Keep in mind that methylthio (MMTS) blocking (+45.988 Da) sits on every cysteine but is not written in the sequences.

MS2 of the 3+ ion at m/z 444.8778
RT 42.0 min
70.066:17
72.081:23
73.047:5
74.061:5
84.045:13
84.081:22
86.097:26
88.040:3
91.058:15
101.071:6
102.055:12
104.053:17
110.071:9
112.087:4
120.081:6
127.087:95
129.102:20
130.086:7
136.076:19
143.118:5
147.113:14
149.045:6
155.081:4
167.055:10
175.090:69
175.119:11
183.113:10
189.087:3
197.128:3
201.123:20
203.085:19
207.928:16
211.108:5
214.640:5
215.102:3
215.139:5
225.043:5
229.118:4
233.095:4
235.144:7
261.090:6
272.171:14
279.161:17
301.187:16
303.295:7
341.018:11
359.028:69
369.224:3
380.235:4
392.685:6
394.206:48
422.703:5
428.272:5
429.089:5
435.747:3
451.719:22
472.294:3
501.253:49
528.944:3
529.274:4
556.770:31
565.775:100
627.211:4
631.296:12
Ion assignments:
- y1+, 175.119
- y2+, 272.171
- y3+, 428.272
- y3++, 214.640
- y4++, 279.161
- y6++, 394.206
- y7++, 451.719
- y8++, 501.253
- y9++, 565.775
- y10++, 631.296
- b2+, 203.085
- y9-H2O++, 556.770
- a2+, 175.090
- int(EV-CO), 201.123
- int(EV-H2O), 211.108
- int(VD), 215.102
- int(EV), 229.118
- int(ME-CO), 233.095
- int(ME), 261.090
- imm P, 70.066
- imm V, 72.081
- imm T, 74.061
- imm E-H2O, 84.045
- imm D, 88.040
- imm E, 102.055
- imm M, 104.053
- imm R-NH3, 112.087
Peptide call: AMEVDTEERPR - very strong
Mods: none | Molecular formula: C53H89N17O21S | Mass error: -1.8 ppm | Bonds covered: 9 of 10 | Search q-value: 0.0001 | Protein match: Nucleolar protein 16 (Nop16, Q9CPT5) | Position in protein: 75-85 | Neutral mass: 1331.612 Da | Residues the ladder does not order: T6-E7

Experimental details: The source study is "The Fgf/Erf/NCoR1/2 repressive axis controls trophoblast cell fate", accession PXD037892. The sample under study is from Mus musculus. Recorded for this sample: strain: TSGFP trophoblast stem cell line; material: trophoblast stem cells; genotype: Tbl1x-3xFlag overexpression; treatment: PD0325901; dose: 3 µM; extract: anti-FLAG co-immunoprecipitation of nuclear extract, on-bead digest; method: Q Exactive HF. The proteins had been digested by trypsin. Fragmentation mode: HCD.